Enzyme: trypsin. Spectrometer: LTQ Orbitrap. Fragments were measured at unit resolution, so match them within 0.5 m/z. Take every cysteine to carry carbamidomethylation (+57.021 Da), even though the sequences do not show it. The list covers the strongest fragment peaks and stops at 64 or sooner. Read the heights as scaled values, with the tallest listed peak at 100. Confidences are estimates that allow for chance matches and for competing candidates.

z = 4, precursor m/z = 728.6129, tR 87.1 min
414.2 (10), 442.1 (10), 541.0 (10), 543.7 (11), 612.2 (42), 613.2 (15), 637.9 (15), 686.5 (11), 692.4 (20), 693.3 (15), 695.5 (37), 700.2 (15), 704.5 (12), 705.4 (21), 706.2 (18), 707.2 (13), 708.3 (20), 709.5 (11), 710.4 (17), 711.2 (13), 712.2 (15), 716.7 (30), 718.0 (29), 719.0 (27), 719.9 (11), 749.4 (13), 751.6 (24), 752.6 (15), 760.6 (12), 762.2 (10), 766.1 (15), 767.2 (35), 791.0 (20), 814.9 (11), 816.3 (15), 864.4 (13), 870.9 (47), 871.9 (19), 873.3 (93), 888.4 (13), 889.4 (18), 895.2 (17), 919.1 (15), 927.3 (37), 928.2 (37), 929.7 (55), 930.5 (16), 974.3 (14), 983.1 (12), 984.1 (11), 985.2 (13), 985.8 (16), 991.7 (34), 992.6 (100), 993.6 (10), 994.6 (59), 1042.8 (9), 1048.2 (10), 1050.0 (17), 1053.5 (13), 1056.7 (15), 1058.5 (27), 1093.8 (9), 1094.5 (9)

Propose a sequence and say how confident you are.
VEQIAAIAQELNELDYYDSHNVNTR(+6)
Certainty: secure

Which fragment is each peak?
y11^2 (695.5), y14^2 (873.3), y15^2 (929.7), y16^2 (994.6), y17^2 (1058.5), b6 (612.2), b10 (1053.5), b13^2 (705.4), b14^2 (762.2), y13^2 or y7-NH3 (816.3), b6 iso1 (613.2)